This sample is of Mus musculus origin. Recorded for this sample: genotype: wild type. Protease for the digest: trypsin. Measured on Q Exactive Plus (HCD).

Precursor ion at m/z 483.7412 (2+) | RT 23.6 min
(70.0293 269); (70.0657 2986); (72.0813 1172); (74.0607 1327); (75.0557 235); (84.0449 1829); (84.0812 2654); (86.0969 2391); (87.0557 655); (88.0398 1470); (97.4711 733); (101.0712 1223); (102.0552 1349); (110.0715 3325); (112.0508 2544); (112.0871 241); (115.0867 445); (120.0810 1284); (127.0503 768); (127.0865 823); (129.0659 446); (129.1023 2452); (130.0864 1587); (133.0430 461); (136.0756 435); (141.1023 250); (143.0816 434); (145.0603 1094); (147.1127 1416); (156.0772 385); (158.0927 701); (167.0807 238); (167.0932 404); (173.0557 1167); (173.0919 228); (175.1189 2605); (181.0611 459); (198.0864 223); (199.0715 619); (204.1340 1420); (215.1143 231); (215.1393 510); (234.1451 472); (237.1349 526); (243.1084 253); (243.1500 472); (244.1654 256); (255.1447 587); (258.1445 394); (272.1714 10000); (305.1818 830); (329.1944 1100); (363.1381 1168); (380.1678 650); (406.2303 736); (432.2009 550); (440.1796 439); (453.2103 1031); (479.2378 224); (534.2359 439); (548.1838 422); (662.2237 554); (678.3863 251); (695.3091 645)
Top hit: [+57.0215]-NAHVTDPR
Match confidence: very weak, 20%
Also possible: NAH[+57.0215]VTDPR, very weak, 20%
Same sequence; the site is what is uncertain.
Observed mass: 965.468 Da
Labelled peaks (top candidate): {"175.1189": "y1", "272.1714": "y2", "243.1084": "b2", "380.1678": "b3", "479.2378": "b4", "695.3091": "b6", "158.0927": "y1-NH3", "255.1447": "y2-NH3", "363.1381": "b3-NH3", "215.1143": "a2", "453.2103": "internal-HVTD", "70.0657": "imm(P)", "72.0813": "imm(V)", "74.0607": "imm(T)", "87.0557": "imm(N)", "88.0398": "imm(D)", "110.0715": "imm(H)", "112.0871": "imm(R-NH3)"}